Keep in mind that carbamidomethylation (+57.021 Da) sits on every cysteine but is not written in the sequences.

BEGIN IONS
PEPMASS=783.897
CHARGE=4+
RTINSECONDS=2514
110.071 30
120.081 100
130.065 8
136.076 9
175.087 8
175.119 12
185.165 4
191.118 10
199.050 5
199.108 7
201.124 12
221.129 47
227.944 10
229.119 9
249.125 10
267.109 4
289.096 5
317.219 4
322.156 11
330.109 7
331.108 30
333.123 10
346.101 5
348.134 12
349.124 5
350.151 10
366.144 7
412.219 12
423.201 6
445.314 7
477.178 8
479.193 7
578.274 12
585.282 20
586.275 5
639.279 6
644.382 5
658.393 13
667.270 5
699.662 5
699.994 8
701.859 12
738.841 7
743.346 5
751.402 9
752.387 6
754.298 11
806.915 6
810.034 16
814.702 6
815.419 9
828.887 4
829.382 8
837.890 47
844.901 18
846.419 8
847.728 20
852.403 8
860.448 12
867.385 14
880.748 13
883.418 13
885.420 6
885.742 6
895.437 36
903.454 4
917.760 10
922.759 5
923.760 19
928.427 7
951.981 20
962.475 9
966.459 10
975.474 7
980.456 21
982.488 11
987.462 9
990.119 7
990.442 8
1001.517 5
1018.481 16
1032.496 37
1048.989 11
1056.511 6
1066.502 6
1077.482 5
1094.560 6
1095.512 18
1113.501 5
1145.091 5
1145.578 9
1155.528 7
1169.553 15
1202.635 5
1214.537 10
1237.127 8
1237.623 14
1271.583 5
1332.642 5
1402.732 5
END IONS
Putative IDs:
1. TFPTVNPSTGEVICQVAEGNKEDVDKAVK, probability 90%
PTMs: only the fixed ones | Elemental formula: C134H218N36O48S | Calculated mass: 3131.5445 Da | Backbone bonds with an ion: 13 of 28 | Observed mass: 3131.559 Da | Order not shown by the fragments: T1-F2, P3-N6, P7-S8, G10-E11, A17-E18, G19-D25, A27-K29
Matched peaks: 120.08 is imm. F | 221.13 is a2 | 249.13 is b2 | 317.22 is y3 | 412.22 is PTVN internal | 445.31 is y4 | 701.86 is y13^2+ | 751.40 is y14^2+ | 806.92 is y15-17^2+ | 815.42 is y15^2+ | 895.44 is y16^2+ | 928.43 is b9-17 | 951.98 is y17^2+ | 1001.52 is y18^2+ | 1094.56 is y20^2+ | 1113.50 is b11-18 | 1145.09 is y21^2+ | 1202.64 is y11 | 1237.13 is y23^2+ | 1237.62 is y23^2+ iso1 | 1402.73 is y13

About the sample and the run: The study's record names Mus musculus and Heterocephalus glaber. Recorded for this sample: extract: in-gel tryptic digest. The digestion used trypsin. Instrument used: Orbitrap Exploris 480. Fragmentation used: HCD.